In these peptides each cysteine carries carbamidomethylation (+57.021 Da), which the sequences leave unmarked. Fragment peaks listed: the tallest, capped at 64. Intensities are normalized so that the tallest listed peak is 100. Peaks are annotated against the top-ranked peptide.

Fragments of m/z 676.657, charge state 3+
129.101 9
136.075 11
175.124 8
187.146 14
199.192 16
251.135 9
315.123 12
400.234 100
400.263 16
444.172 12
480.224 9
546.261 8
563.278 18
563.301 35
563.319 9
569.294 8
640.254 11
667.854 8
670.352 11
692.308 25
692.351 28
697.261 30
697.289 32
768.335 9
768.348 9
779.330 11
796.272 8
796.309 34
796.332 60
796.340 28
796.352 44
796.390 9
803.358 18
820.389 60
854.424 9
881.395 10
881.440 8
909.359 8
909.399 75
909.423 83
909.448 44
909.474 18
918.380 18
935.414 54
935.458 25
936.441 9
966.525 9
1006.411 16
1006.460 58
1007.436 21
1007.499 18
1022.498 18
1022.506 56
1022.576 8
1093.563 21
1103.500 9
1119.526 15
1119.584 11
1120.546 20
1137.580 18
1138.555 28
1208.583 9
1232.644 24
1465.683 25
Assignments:
m/z 400.234: y_3 +PQR
m/z 563.301: y_4 +Y
m/z 820.389: y_6 +QE
m/z 935.414: y_7 +D
m/z 1006.460: y_8 +A
m/z 1119.526: y_9 +I
m/z 1232.644: y_10 +L
m/z 480.224: b_4
m/z 640.254: b_5 +C
m/z 697.261: b_6 +G
m/z 796.340: b_7 +V
m/z 909.423: b_8 +L
m/z 1022.506: b_9 +I
m/z 1093.563: b_10 +A
m/z 1208.583: b_11 +D
m/z 1465.683: b_13 +QE
m/z 546.261: y_4-17
m/z 803.358: y_6-17
m/z 918.380: y_7-17
m/z 768.348: a_7
m/z 444.172: int. ADQE
m/z 136.075: Y immonium
Top hit: HDNLCGVLIADQEYPQR
Conf.: 99%
Mods: only the fixed ones | Formula: C86H134N26O29S | Calculated mass: 2026.9531 Da | Matched intensity: 47% | Backbone bonds with an ion: 10 of 16 | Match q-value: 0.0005 | Organism: Opisthorchis viverrini | Order taken from the database: H1-L4, Q12-E13, P15-R17

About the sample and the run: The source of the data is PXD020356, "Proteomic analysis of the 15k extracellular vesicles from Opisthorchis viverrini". The sample under study is from Opisthorchis viverrini. The study characterises the proteome of the larger extracellular vesicles (microvesicles pelleting at 15,000 g) released by the liver fluke Opisthorchis viverrini. Vesicles were split into surface-exposed peptides, luminal cargo and membrane-associated proteins, and each fraction was analysed by LC-MS/MS. Sample conditions: material: extracellular vesicles pelleting at 15,000 g (microvesicles); extract: EV cargo (luminal) proteins. The protease used was trypsin. MS instrument: TripleTOF 6600.